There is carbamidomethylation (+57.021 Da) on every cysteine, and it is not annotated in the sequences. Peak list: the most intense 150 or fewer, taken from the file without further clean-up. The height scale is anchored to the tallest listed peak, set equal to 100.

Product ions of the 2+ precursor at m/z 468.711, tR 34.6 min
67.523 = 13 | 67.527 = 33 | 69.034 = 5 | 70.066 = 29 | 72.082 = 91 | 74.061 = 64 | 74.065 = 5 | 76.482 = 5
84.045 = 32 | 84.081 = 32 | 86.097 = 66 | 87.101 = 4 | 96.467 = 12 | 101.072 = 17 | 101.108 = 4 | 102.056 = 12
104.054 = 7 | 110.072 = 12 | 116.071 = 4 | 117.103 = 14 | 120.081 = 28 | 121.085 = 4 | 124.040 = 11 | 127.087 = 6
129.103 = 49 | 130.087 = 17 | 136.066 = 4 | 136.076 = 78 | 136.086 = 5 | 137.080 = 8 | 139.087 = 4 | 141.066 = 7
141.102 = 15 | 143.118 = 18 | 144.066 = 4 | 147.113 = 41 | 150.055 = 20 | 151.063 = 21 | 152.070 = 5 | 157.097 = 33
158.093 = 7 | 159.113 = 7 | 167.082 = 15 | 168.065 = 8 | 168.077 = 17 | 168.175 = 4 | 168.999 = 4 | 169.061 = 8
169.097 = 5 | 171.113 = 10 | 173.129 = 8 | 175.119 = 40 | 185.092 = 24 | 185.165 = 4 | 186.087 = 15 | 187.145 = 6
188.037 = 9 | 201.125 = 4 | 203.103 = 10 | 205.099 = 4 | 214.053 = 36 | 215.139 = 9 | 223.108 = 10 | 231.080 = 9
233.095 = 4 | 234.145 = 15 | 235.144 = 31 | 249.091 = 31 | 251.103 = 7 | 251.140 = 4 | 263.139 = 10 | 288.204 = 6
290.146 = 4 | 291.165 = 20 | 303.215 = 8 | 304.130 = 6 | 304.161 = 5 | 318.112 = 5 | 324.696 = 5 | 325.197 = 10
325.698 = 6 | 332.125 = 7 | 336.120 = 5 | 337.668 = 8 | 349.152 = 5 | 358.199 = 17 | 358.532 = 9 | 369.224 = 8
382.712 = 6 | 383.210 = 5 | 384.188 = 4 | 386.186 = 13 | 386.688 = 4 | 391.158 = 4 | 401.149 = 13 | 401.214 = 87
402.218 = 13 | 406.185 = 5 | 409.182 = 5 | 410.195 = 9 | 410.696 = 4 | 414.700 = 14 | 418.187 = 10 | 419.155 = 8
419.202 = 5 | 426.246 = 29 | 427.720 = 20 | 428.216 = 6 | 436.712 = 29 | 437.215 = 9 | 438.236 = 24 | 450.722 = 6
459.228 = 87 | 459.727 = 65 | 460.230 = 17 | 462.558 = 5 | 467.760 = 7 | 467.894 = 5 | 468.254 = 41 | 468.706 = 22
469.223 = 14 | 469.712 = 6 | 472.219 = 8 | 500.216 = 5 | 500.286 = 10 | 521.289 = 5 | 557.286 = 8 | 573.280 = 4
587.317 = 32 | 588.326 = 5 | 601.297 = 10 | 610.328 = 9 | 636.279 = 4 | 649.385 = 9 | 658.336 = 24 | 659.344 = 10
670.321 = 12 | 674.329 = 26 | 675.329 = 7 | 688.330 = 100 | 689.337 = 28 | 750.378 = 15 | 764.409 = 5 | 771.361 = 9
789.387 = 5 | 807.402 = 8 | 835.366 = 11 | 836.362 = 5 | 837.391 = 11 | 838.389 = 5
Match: TM(+15.99)SYFGSK
Estimated probability: 0.99
Calculated monoisotopic mass: 935.4059 Da; Share of listed intensity explained: 30%; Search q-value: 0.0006; From protein: Vha-19 (WBGene00114854, A0A2A6CIZ8); Precursor neutral mass: 935.407 Da
Matched peaks:
* 74.061 = a1
* 84.081 = immonium K-NH3
* 101.108 = immonium K
* 104.054 = immonium M
* 120.081 = immonium F
* 121.085 = immonium F iso1
* 129.103 = y1-H2O
* 130.087 = y1-NH3
* 136.076 = immonium Y
* 137.080 = immonium Y iso1
* 147.113 = y1
* 185.092 = b2-CH4SO
* 231.080 = b2-H2O
* 234.145 = y2
* 249.091 = b2
* 291.165 = y3
* 318.112 = b3-H2O
* 336.120 = b3
* 386.186 = y7-CH4SO 2+
* 386.688 = y7-CH4SO 2+ iso1
* 409.182 = y7-H2O 2+
* 418.187 = y7 2+
* 436.712 = precursor-CH4SO 2+
* 437.215 = precursor-CH4SO 2+ iso1
* 438.236 = y4
* 601.297 = y5
* 670.321 = y6-H2O
* 688.330 = y6
* 689.337 = y6 iso1
* 835.366 = y7
Looks chimeric with: QGYSVPER (2+), giving y1 175.119, b2 186.087, y2 304.161, b3 349.152, y3 401.214, y4 500.286, y5 587.317, y6 750.378, y7 807.402

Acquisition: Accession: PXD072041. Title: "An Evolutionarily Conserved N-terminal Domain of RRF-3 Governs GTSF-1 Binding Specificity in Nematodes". Species in the dataset: Caenorhabditis briggsae and Pristionchus pacificus. Gravid adult lysate immunoprecipitation; short SDS-PAGE run, in-gel trypsin digestion, StageTip desalting; nano-LC C18 94 min gradient on Q Exactive Plus, top 10 data-dependent acquisition, label-free quantification with MaxQuant. Experimental condition: material: whole animals (gravid adults); genotype: wild type; treatment: IgG control (rabbit IgG); time: adult; extract: immunoprecipitation. The digest was prepared with trypsin. Fragmentation: HCD; instrument: Q Exactive Plus.